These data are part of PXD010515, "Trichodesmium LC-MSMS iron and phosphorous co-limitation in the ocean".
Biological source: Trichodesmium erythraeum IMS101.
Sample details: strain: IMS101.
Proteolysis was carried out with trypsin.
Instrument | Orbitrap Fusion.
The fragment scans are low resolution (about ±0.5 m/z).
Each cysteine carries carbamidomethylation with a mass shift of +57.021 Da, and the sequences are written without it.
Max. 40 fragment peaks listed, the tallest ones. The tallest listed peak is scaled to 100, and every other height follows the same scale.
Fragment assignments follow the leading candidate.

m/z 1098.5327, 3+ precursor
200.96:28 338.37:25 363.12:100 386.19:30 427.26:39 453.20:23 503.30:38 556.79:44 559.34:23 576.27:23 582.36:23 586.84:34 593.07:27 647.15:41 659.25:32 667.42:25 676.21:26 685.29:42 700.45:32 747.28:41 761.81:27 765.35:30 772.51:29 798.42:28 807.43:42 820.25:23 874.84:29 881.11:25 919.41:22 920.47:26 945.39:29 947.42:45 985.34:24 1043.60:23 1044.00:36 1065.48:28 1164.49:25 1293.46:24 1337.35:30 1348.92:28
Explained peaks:
- 363.12: y3
- 807.43: y7
- 1065.48: y9
- 1293.46: y11
- 765.35: b8
- 685.29: b14²⁺
- 919.41: y8-NH3
- 747.28: b8-H2O
- 874.84: b18-H2O²⁺
- 676.21: b7-H2O or y6-H2O
- 761.81: b16-H2O²⁺ or b16-NH3²⁺
Hits:
1) ATTTM[+15.9949]ATAIYAGAEAVQVFSDIEELMTVSEK, 60%
2) another sequence or form, 40%